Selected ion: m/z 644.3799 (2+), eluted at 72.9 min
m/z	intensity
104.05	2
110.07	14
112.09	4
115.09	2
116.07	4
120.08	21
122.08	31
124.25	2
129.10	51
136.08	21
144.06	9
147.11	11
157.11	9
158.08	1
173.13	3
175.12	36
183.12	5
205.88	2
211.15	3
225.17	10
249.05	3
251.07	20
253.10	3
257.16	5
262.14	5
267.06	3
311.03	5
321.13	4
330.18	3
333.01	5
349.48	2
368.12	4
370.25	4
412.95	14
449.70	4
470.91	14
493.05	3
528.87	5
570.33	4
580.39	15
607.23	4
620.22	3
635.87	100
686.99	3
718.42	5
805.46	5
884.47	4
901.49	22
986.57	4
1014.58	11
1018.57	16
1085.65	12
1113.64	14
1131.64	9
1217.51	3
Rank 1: RLVNSPSFLVR - 99%
Modifications: none | Matched intensity: 49% | Observed mass: 1286.745 Da
Fragment matches: Imm-R-NH3 = 112.09 | Imm-F = 120.08 | y1-H2O = 157.11 | y1 = 175.12 | y2-NH3 = 257.16 | y3-NH3 = 370.25 | b5 = 570.33 | precursor-NH3²⁺ = 635.87 | y6 = 718.42 | y7 = 805.46 | b8-NH3 = 884.47 | b8 = 901.49 | a9 = 986.57 | b9 = 1014.58 | y9 = 1018.57 | a10 = 1085.65 | b10 = 1113.64 | y10 = 1131.64

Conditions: The sample was prepared from Paramecium tetraurelia. Sample details: material: whole-cell extract; time: beginning of sexual cycle (meiosis); medium: WGP medium, then starved; extract: anti-FLAG immunoprecipitate. The protease here was trypsin. MS used: Q Exactive.